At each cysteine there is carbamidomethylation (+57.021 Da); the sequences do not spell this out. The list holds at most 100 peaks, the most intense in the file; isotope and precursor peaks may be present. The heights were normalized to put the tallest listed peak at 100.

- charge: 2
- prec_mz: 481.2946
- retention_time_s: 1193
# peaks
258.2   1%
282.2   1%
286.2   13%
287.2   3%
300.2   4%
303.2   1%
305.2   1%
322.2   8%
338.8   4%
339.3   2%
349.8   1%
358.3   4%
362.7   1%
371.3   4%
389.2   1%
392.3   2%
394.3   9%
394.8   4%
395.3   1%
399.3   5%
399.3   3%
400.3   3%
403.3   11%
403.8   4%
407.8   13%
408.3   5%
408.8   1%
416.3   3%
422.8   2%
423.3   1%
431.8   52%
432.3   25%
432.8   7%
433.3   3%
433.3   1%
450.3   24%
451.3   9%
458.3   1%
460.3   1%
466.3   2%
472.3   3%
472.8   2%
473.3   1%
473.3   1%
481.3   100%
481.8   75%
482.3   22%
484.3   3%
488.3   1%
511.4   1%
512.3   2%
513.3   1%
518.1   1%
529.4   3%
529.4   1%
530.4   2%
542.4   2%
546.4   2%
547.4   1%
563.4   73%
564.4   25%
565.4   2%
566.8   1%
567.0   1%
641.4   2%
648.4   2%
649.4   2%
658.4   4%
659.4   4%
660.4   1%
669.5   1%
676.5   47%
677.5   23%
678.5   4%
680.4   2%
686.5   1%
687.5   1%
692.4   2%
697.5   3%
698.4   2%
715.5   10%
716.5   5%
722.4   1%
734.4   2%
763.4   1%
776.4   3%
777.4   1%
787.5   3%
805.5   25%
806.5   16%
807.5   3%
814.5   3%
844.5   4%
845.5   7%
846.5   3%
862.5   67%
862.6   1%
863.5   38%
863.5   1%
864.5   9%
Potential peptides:
1) VGEIIKRF | 0.99
Formula: C45H76N12O11; Theoretical neutral mass: 960.5757 Da; Matched intensity: 50%; Neutral mass: 960.575 Da
Assigned peaks: 322.2 [y2]; 450.3 [y3]; 563.4 [y4]; 676.5 [y5]; 805.5 [y6]; 403.3 [y6²⁺]; 862.5 [y7]; 431.8 [y7²⁺]; 286.2 [b3]; 399.3 [b4]; 512.3 [b5]; 546.4 [y4-NH3]; 787.5 [y6-H2O]; 394.3 [y6-H2O²⁺]; 844.5 [y7-H2O]; 845.5 [y7-NH3]; 371.3 [a4]; 451.3 [y3 iso1]; 547.4 [y4-NH3 iso1]; 564.4 [y4 iso1]; 677.5 [y5 iso1]; 806.5 [y6 iso1]; 846.5 [y7-NH3 iso1]

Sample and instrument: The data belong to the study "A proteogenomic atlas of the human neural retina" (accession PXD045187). Sample species: Homo sapiens. Recorded for this sample: material: neural retina; clinical group: healthy (no visual impairment). Proteolysis: chymotrypsin. MS/MS acquired on timsTOF Pro 2. Fragment m/z values are accurate only to about 0.5.